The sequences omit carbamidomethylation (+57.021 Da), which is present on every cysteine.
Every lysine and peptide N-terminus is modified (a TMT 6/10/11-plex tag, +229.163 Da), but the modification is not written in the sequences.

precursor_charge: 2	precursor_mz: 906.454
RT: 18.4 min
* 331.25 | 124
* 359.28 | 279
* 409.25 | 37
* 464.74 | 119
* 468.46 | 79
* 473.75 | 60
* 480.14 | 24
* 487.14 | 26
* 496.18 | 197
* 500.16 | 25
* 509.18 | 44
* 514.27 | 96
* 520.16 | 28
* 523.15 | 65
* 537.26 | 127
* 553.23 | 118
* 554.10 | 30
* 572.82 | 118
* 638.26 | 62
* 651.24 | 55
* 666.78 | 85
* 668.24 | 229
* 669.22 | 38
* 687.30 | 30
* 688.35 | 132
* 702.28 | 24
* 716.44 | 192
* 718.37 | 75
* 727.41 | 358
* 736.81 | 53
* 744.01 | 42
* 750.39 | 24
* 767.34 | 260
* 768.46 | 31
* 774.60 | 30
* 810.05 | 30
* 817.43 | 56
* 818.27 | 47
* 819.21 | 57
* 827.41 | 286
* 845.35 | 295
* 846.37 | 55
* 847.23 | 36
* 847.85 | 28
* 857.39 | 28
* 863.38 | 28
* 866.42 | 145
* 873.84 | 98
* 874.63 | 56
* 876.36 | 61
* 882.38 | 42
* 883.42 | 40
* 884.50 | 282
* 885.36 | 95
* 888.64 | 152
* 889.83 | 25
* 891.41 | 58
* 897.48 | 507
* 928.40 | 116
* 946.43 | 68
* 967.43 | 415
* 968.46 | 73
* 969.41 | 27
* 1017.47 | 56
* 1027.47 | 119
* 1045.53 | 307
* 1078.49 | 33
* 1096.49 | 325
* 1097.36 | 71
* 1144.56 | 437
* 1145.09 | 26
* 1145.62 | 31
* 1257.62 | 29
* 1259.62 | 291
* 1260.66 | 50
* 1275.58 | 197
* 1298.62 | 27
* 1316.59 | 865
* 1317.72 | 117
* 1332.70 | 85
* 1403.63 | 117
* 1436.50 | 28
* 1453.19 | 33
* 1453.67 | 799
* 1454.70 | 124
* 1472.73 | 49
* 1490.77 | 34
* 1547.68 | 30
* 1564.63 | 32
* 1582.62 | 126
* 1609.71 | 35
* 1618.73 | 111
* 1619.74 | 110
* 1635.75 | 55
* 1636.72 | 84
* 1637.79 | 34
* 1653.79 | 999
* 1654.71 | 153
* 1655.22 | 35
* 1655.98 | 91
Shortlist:
1. EHGYETVVMGASFR - 0.99
Modified residues: only the fixed ones
Molecular formula: C77[13C]4H123N20[15N]O24S
Calculated monoisotopic mass: 1810.8875 Da
Bond coverage: 13 of 13
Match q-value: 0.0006
Fragment assignments: 409.25 [y3], 480.14 [y4], 537.26 [y5], 668.24 [y6], 767.34 [y7], 866.42 [y8], 967.43 [y9], 1096.49 [y10], 1259.62 [y11], 1316.59 [y12], 1453.67 [y13], 727.41 [y13++], 359.28 [b1], 496.18 [b2], 553.23 [b3], 716.44 [b4], 845.35 [b5], 946.43 [b6], 1045.53 [b7], 1144.56 [b8], 572.82 [b8++], 1275.58 [b9], 1332.70 [b10], 666.78 [b10++], 1403.63 [b11], 1490.77 [b12], 1637.79 [b13], 520.16 [y5-NH3], 651.24 [y6-NH3], 750.39 [y7-NH3], 1078.49 [y10-H2O], 1298.62 [y12-H2O], 827.41 [b5-H2O], 928.40 [b6-H2O], 1027.47 [b7-H2O], 1257.62 [b9-H2O], 1472.73 [b12-H2O], 331.25 [a1], 688.35 [a4], 817.43 [a5], 1017.47 [a7], 1609.71 [a13], 897.48 [precursor-H2O++], 554.10 [b3 13C], 669.22 [y6 13C], 768.46 [y7 13C], 846.37 [b5 13C], 968.46 [y9 13C], 1097.36 [y10 13C], 1260.66 [y11 13C], 1317.72 [y12 13C], 1454.70 [y13 13C]

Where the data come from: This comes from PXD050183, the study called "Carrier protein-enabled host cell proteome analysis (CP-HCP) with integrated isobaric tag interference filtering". The material is from Escherichia coli. Recorded for this sample: strain: DH5-alpha; material: cell lysate digest; medium: LB broth. The digestion used trypsin. Fragmentation by CID; spectra measured on Orbitrap Fusion. Expect fragment mass errors of up to 0.5 m/z.